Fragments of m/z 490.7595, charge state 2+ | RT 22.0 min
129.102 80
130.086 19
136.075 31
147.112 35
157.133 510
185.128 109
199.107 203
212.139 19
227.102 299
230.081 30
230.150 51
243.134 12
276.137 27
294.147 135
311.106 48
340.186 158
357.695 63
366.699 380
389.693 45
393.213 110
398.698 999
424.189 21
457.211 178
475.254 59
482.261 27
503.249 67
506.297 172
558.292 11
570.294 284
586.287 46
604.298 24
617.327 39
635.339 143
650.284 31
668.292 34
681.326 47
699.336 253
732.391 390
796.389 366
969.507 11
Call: AIPEIYM[Oxidation]K
Estimated confidence: 0.99
Formula: C45H73N9O13S
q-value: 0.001
Protein's organism: Spironucleus salmonicida
Residues whose order the peaks leave open: A1-I2
Peaks accounted for:
m/z 129.10: y1-18
m/z 130.09: y1-17
m/z 136.08: Y immonium
m/z 147.11: y1
m/z 157.13: a2
m/z 185.13: b2
m/z 199.11: int(PE-28)
m/z 227.10: int(PE)
m/z 230.15: y2-64
m/z 243.13: int(EI)
m/z 276.14: y2-18
m/z 294.15: y2
m/z 311.11: int(YM[Oxidation])
m/z 340.19: int(IPE)
m/z 366.70: y6-64^2
m/z 389.69: y6-18^2
m/z 393.21: b4-18
m/z 398.70: y6^2
m/z 424.19: int(IYM[Oxidation])
m/z 457.21: y3
m/z 503.25: int(PEIY)
m/z 506.30: b5-18
m/z 570.29: y4
m/z 635.34: y5-64
m/z 650.28: int(PEIYM[Oxidation])
m/z 681.33: y5-18
m/z 699.34: y5
m/z 732.39: y6-64
m/z 796.39: y6

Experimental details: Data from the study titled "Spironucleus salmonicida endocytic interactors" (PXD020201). The sample was obtained from Spironucleus salmonicida. Conditions of this sample: extract: native anti-HA co-immunoprecipitation eluate. Enzyme: trypsin. Spectra from Orbitrap Fusion Lumos.